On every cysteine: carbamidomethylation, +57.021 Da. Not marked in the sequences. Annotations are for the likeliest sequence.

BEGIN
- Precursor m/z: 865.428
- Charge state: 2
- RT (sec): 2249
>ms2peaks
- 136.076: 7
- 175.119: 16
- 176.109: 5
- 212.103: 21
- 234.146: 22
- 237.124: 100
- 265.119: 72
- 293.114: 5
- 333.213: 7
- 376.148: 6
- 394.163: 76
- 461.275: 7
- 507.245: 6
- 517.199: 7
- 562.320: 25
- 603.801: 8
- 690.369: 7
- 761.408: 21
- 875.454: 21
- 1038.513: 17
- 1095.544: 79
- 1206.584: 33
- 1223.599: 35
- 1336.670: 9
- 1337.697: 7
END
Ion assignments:
- 136.08: imm. Y
- 234.15: y2
- 237.12: a2
- 265.12: b2
- 293.11: int. YE
- 333.21: y3
- 376.15: b3-H2O
- 394.16: b3
- 461.28: y4
- 507.25: b4
- 562.32: y5
- 603.80: y11-NH3^2
- 690.37: y6
- 761.41: y7
- 875.45: y8
- 1038.51: y9
- 1095.54: y10
- 1206.58: y11-NH3
- 1223.60: y11
- 1336.67: y12
Best hit: TYEIQGYNAQTQVSK (firm)
Modified residues: none
Calculated mass: 1728.8319 Da
Share of listed intensity explained: 91%
Cleavages seen: 12 of 14
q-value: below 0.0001
Protein match: LPS-assembly protein LptD (lptD, Q57E55)
Protein positions: 342-356
Organism: Brucella abortus

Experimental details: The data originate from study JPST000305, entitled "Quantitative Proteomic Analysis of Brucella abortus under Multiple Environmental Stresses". Species sampled: Brucella abortus. Experimental condition: strain: 104-M; material: cells. enzyme=trypsin. MS instrument: Q Exactive.